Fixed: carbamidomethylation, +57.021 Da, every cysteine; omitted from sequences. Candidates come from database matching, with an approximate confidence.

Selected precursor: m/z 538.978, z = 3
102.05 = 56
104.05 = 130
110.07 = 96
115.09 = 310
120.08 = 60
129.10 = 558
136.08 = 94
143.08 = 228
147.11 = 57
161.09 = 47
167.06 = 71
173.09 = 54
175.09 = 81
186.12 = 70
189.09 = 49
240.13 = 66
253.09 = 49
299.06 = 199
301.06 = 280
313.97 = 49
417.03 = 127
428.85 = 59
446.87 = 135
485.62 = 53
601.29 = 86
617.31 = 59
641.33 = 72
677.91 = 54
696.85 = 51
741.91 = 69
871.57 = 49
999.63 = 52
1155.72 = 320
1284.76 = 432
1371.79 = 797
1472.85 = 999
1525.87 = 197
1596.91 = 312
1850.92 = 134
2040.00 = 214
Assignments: {"y1 +K": 147.11, "y7": 871.57, "y8 +Q": 999.63, "y10 +GV": 1155.72, "y11 +E": 1284.76, "y12 +S": 1371.79, "y13 +T": 1472.85, "b2 +AA": 143.08, "y1-H2O": 129.10, "y14-H2O": 1525.87, "a2": 115.09, "TS-CO internal": 161.09, "AT internal": 173.09, "TS internal": 189.09, "imm(E)": 102.05}
ID: AATSEGVQVKRVLEK
Confidence: 99%
Other contenders: none
Mods: none; Chemical formula: C69H123N21O23; Calculated mass: 1613.9101 Da; Intensity explained: 61%; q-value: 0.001; Protein match: Methyl-CpG-binding protein 2 (MECP2, P51608); Organism: Homo sapiens; Measured neutral mass: 1613.912 Da; Stretches of unproven order: G6-V7, V9-E14

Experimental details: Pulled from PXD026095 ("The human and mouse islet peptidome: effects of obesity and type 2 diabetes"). Organisms in this study: Homo sapiens and Mus musculus. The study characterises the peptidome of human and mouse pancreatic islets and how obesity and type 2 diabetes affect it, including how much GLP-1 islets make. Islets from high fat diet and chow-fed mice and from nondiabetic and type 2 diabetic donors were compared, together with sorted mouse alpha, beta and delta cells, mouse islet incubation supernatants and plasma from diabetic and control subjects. No enzymatic digestion preceded the measurement of these peptides. The instrument in this experiment was Q Exactive.